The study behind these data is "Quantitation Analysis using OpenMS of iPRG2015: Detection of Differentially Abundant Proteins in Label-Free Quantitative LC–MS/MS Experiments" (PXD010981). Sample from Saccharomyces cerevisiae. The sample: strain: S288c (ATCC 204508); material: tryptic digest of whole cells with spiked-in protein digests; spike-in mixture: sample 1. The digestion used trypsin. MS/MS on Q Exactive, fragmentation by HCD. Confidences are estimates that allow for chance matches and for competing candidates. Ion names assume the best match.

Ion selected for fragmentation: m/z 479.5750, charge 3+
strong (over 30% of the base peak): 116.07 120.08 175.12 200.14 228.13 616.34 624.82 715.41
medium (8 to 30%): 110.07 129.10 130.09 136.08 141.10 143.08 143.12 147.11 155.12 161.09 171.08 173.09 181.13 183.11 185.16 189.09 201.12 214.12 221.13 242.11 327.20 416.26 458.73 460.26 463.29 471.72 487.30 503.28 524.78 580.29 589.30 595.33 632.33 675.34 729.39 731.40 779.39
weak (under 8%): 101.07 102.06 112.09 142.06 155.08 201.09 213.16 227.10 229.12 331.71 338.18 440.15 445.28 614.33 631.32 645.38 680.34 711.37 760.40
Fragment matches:
y1 +R	175.12
y5++	331.71
y7++ +QE	460.26
y8++ +E	524.78
y9++ +E	589.30
y10++ +A	624.82
y11++ +T	675.34
b2 +ST	189.09
y5-NH3	645.38
y9-H2O++	580.29
b2-H2O	171.08
b3-H2O	242.11
a2	161.09
imm Q	101.07
imm E	102.06
imm R-NH3	112.09
imm F	120.08
Proposed peptide: STAEEQEAFLRR, confident
Mods: none
Elemental formula: C60H97N19O22
Precursor mass error: -1.7 ppm
Explained intensity: 28%
Bonds covered: 7 of 11
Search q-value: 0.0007
Organism: Saccharomyces cerevisiae
Residues whose order the peaks leave open: Q6-E7, A8-R11